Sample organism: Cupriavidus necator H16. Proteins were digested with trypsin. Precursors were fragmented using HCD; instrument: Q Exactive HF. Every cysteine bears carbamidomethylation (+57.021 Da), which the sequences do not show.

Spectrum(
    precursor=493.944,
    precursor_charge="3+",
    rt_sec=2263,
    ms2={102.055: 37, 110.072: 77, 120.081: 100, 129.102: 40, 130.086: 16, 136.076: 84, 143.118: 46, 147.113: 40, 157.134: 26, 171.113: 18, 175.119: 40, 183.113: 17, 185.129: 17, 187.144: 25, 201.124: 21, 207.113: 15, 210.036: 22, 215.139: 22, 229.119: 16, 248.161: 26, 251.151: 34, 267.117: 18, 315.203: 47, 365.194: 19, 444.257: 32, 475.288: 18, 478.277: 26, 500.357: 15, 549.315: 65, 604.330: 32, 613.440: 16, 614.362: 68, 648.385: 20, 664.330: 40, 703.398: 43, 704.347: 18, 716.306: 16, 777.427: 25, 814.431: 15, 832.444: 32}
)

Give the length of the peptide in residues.
Residue count: 13.

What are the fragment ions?
imm E = 102.06 | imm H = 110.07 | y1-H2O = 129.10 | y1-NH3 = 130.09 | y1 = 147.11 | y2 = 248.16 | b2 = 251.15 | b3 = 365.19 | y4 = 475.29 | b4 = 478.28 | b5 = 549.32 | y5 = 604.33 | b6 = 648.39 | y6 = 703.40 | b7 = 777.43 | y7-H2O = 814.43 | y7 = 832.44

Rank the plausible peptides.
LHNLAVEVENITK
How sure: secure, 99%

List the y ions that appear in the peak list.
y1, y2, y4, y5, y6 and y7.